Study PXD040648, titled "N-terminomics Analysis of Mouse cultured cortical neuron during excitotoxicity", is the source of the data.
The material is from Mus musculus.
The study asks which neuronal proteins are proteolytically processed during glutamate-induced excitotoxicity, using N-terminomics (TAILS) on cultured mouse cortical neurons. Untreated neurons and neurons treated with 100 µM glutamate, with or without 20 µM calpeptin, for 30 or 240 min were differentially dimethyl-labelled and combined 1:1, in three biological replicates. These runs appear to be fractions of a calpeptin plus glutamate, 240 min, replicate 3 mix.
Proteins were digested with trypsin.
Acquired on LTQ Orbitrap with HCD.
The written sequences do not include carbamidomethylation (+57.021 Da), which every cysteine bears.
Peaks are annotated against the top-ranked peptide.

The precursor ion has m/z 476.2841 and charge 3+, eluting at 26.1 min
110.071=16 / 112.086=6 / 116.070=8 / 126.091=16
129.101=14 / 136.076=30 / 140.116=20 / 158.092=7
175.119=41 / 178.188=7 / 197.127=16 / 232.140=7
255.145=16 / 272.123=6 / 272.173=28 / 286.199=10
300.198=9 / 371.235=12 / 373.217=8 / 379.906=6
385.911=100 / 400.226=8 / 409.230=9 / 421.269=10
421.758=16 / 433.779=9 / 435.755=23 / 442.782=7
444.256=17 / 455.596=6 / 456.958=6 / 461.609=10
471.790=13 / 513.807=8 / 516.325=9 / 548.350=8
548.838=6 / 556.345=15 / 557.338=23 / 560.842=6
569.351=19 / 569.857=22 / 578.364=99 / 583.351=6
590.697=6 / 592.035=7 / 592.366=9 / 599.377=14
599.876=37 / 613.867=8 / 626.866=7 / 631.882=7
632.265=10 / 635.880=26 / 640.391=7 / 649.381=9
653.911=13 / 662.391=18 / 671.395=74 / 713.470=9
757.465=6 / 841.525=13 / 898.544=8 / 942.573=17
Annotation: 112.086: imm(R-NH3), 129.101: a2, 158.092: y1-NH3, 175.119: y1, 255.145: y2-NH3, 272.123: b3, 272.173: y2, 373.217: y3, 385.911: y11(3+), 421.269: y8(2+), 435.755: b9(2+), 444.256: y4, 471.790: y9(2+), 557.338: y5, 578.364: y11(2+), 626.866: b13(2+), 635.880: y12(2+), 662.391: y13-H2O(2+), 671.395: y13(2+), 713.470: y6, 841.525: y8, 942.573: y9
Shortlist:
* (+28.03)-GADGK(+28.03)TGAK(+28.03)IATPR	90%
Modifications: dimethylation on the N-terminus, dimethylation on K5 and dimethylation on K9 | Elemental formula: C62H111N19O19 | Calculated monoisotopic mass: 1425.8304 Da | Mass error: +0.1 ppm | Intensity explained: 55% | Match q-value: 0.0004 | Measured neutral mass: 1425.830 Da | Residues whose order the peaks leave open: G4-K5, G7-A8